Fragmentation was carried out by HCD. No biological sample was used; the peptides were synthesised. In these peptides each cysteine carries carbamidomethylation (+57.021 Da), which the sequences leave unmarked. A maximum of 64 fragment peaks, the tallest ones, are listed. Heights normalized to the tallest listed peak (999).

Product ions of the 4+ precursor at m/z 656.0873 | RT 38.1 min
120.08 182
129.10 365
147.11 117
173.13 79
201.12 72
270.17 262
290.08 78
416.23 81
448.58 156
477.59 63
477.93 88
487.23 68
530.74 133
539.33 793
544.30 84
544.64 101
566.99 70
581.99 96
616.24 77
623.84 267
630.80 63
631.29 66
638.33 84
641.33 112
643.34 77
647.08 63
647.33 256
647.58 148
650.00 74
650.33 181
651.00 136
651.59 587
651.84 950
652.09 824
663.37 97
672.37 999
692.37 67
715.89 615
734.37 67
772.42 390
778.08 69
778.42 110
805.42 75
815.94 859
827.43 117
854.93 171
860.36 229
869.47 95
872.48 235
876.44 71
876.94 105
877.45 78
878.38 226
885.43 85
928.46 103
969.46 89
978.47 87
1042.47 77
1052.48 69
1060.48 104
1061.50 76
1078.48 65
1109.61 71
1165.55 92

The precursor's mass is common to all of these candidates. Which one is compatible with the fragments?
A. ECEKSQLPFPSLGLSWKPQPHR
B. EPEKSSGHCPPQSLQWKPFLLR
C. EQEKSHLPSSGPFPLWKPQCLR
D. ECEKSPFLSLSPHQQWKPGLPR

Option: D; peptide: ECEKSPFLSLSPHQQWKPGLPR. Counting the matched b and y ions gives 4 for A, 0 for B, 1 for C and 20 for D.

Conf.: 99%
Fragment ions: 672.37 is y11^2, 651.84 is prec-NH3^4, 815.94 is y14^2, 652.09 is prec-NH3^4 isotope, 539.33 is y5, 715.89 is y12^2, 651.59 is prec-H2O^4, 772.42 is y13^2, 623.84 is y10^2, 270.17 is y5^2, 872.48 is y15^2, 860.36 is b7-H2O, 878.38 is b7, 120.08 is immonium F, 448.58 is y11^3, 530.74 is b9-H2O^2, 778.42 is y20^3 isotope, 1060.48 is b9-H2O, 544.64 is y14^3 isotope, 663.37 is y17^3, 581.99 is y15^3, 477.93 is y12^3 isotope, 544.30 is y14^3, 416.23 is y10^3, 173.13 is LS-CO internal, 290.08 is b2, 616.24 is b5-H2O, 201.12 is LS internal, 1109.61 is y9, 778.08 is y20^3, 487.23 is b8-H2O^2, 692.37 is y18^3, 631.29 is b11-NH3^2, 1078.48 is b9, 477.59 is y12^3, 630.80 is b11-H2O^2